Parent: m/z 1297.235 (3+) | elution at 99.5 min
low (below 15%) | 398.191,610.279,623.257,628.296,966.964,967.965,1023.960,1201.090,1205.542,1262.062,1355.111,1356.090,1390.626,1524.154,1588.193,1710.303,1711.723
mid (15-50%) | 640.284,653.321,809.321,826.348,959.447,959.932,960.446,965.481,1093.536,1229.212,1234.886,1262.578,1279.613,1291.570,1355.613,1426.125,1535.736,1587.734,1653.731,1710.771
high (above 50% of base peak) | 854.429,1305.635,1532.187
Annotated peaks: 640.284 int PWNNQ; 809.321 b_7-NH3; 826.348 b_7; 854.429 y_8; 959.447 y_17^2+; 1023.960 y_18^2+; 1093.536 y_10-H2O; 1234.886 y_32^3+; 1262.062 y_22^2+; 1355.111 y_23^2+; 1355.613 y_23^2+ isotope; 1390.626 y_24^2+; 1426.125 y_25^2+; 1532.187 y_27^2+
Matches:
- DAPWNNQPDAAWNSQFEGPWNSQHEQPPWGGGQR at M+1 (0.55)
- other (0.45)

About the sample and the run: The sample was sourced from Homo sapiens. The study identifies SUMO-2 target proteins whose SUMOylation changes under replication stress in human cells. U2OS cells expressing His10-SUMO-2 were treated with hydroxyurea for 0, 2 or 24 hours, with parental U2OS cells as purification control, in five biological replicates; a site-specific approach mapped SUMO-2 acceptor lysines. Sample conditions: strain: U2OS; extract: His10-SUMO-2 conjugate purification (denaturing). Cleaved with trypsin. Precursor fragmentation: HCD.